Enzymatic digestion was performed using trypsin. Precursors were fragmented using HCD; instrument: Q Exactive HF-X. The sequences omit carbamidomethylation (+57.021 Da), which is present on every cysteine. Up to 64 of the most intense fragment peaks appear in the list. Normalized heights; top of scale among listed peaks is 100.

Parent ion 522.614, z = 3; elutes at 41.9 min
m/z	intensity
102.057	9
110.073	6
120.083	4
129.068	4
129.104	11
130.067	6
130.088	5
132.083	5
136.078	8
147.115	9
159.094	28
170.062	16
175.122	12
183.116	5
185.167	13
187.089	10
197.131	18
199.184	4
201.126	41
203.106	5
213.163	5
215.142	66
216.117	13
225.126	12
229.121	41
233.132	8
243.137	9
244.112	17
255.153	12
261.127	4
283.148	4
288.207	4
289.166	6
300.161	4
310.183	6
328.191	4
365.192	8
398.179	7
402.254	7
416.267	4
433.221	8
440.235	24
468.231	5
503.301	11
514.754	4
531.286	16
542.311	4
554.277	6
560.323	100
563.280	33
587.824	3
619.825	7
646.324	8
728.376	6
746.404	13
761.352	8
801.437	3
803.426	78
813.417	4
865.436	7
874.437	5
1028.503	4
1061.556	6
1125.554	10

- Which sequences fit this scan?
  {"VEVLPYHTM[Oxidation]GLYK": "almost certain, 99%"}

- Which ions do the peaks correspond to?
  201.126 (a2) | 229.121 (b2) | 563.280 (y9^2) | 531.286 (y9-CH4SO^2) | 129.104 (y1-H2O) | 1125.554 (y9) | 147.115 (y1) | 102.057 (E immonium) | 136.078 (Y immonium) | 433.221 (y7^2) | 619.825 (y10^2) | 865.436 (y7) | 1061.556 (y9-CH4SO) | 728.376 (y6) | 110.073 (H immonium) | 554.277 (y9-H2O^2) | 310.183 (y2) | 130.088 (y1-NH3) | 328.191 (b3) | 1028.503 (y8) | 514.754 (y8^2) | 801.437 (y7-CH4SO) | 587.824 (y10-CH4SO^2)
Probable co-eluting peptide: EIGWGSQIR (2+), giving 175.122 (y1) | 243.137 (b2) | 288.207 (y2) | 300.161 (b3) | 416.267 (y3) | 503.301 (y4) | 560.323 (y5) | 746.404 (y6) | 803.426 (y7)